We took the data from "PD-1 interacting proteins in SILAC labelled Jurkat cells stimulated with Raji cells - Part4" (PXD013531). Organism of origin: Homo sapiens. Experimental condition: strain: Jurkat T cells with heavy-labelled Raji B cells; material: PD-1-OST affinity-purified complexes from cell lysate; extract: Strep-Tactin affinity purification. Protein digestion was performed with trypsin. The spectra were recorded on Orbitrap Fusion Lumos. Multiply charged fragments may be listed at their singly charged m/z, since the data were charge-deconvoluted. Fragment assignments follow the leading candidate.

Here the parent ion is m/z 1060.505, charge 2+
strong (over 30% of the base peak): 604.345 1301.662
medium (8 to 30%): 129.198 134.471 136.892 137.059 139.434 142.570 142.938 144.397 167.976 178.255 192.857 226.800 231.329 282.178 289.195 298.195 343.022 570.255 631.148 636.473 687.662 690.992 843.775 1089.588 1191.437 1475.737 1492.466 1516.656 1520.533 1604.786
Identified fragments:
282.178	y2 +PR(+10)
604.345	y5 +PPQ
1301.662	y11
1475.737	y13 +SS
1604.786	y14 +E
1516.656	b13
Possible peptides:
  EWSLESSPAQNWTPPQPR(+10), probability 75%